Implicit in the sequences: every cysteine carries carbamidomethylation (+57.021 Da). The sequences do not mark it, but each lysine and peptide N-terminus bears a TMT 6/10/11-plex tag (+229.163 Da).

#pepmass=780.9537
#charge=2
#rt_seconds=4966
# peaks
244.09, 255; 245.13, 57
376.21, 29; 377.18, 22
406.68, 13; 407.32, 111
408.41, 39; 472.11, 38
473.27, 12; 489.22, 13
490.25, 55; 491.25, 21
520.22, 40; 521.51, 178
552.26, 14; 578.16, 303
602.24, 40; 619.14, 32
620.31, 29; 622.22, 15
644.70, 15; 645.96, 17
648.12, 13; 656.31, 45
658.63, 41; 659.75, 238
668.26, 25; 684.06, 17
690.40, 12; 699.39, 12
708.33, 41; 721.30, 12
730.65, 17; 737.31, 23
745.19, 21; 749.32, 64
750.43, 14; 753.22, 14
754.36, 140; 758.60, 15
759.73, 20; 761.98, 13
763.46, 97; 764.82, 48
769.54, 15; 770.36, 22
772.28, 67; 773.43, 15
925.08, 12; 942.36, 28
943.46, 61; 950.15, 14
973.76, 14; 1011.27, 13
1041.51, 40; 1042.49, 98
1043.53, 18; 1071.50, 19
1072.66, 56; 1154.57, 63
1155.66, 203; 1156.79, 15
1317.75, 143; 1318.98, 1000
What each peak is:
m/z 244.09: y2
m/z 377.18: b1
m/z 407.32: y3
m/z 408.41: y3 13C
m/z 472.11: b2-H2O
m/z 473.27: b2-H2O 13C
m/z 490.25: b2
m/z 491.25: b2 13C
m/z 520.22: y4
m/z 602.24: y5-NH3
m/z 754.36: b5-H2O
m/z 942.36: b7
m/z 1041.51: b8
m/z 1154.57: b9
m/z 1317.75: b10
Candidates:
* FLPGQGLVLYPQ (prob. 99%)
Modifications: only the fixed ones | Mass error: +0.9 ppm | Matched intensity: 25% | Protein's organism: Homo sapiens | Neutral mass: 1559.893 Da | Cleavage: one end was not made by the enzyme

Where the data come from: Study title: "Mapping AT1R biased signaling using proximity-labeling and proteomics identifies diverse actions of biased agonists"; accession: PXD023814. Organism of origin: Homo sapiens. Conditions of this sample: material: cells (streptavidin-enriched proximity-labeled proteins); genotype: doxycycline-inducible AT1R-APEX overexpression; extract: biotin-streptavidin enrichment; method: TMT multiplexed labeling, Orbitrap. Protease used: trypsin. Method used for fragmentation: CID. Expect fragment mass errors of up to 0.5 m/z.